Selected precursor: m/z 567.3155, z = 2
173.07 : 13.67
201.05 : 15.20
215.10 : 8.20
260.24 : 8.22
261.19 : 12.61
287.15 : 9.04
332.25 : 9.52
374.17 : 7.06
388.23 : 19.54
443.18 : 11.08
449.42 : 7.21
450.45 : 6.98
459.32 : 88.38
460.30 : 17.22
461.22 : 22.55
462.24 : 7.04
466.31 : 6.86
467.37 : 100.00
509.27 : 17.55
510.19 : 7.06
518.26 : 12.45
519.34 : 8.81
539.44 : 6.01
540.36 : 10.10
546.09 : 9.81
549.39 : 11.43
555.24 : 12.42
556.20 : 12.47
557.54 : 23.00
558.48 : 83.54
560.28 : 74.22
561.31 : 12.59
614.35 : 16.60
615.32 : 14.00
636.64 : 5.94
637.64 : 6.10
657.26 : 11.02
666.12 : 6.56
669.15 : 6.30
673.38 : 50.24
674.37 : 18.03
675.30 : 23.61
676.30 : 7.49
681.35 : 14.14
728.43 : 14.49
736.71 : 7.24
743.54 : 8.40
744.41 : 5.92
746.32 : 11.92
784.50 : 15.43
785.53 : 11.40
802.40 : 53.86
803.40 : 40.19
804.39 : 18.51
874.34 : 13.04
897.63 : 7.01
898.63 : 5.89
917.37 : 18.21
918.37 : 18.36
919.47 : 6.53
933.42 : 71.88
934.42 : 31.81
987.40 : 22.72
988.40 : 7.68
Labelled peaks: 467.37 is y8++; 459.32 is y4; 558.48 is parent-H2O++; 560.28 is y5; 933.42 is y8; 802.40 is y7; 673.38 is y6; 934.42 is y8 13C; 675.30 is b6; 987.40 is b9; 461.22 is b4; 388.23 is y3; 674.37 is y6 13C; 460.30 is y4 13C; 201.05 is b2; 173.07 is a2; 874.34 is b8; 561.31 is y5 13C; 556.20 is b5-H2O; 746.32 is b7; 443.18 is b4-H2O; 657.26 is b6-H2O; 332.25 is b3; 260.24 is y2; 988.40 is b9 13C; 676.30 is b6 13C; 462.24 is b4 13C
Sequence: SLMELTAQLK
Match confidence: very high
Alternatives: none in contention
Modifications: none | Molecular formula: C49H88N12O16S | Monoisotopic mass: 1132.6162 Da | Matched intensity: 66% | Measured neutral mass: 1132.616 Da | Stretches of unproven order: S1-L2

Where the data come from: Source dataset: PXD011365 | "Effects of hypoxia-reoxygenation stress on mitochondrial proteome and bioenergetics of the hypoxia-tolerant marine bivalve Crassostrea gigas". The origin of the sample is Magallana gigas. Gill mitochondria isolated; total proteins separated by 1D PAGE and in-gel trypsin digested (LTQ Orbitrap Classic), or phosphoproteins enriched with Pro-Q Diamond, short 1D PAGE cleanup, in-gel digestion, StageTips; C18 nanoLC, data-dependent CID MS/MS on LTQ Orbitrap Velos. Sample conditions: material: gill mitochondria; extract: phosphoprotein-enriched mitochondrial proteins. Proteins were proteolysed with trypsin. The fragment scans are low resolution (about ±0.5 m/z).